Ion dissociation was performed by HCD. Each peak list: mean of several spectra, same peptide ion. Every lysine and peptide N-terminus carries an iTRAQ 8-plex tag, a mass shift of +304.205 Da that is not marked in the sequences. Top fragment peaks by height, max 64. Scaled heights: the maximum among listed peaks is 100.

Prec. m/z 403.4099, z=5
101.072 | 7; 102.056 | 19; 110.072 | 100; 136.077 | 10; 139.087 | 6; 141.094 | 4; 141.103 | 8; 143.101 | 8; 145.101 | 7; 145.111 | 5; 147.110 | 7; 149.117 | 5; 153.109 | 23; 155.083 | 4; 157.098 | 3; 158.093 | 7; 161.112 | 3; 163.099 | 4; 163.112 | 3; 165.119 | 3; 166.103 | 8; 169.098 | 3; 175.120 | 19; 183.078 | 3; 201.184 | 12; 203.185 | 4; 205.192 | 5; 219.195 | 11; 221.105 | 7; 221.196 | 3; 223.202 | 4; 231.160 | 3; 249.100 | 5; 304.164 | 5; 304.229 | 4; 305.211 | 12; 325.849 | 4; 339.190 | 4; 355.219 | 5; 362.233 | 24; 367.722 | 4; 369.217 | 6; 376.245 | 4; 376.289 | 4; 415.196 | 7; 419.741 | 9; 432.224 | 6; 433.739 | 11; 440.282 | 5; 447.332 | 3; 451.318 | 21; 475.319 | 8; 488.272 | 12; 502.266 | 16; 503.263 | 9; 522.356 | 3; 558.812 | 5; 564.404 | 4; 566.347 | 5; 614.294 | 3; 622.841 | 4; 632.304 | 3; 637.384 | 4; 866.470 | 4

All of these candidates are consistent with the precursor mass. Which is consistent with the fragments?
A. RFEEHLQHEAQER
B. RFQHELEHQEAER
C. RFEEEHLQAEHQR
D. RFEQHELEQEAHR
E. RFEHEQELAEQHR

Final answer: A, RFEEHLQHEAQER.

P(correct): 99%
Assignments: 101.07 (imm Q), 102.06 (imm E), 110.07 (imm H), 158.09 (y1-NH3), 175.12 (y1), 231.16 (b1++), 304.16 (y2), 305.21 (intact tag), 369.22 (b3++), 415.20 (y3-NH3), 432.22 (y3), 433.74 (b4++), 502.27 (b5++), 503.26 (y4), 558.81 (b6++), 614.29 (y5-H2O), 622.84 (b7++), 632.30 (y5), 866.47 (b4)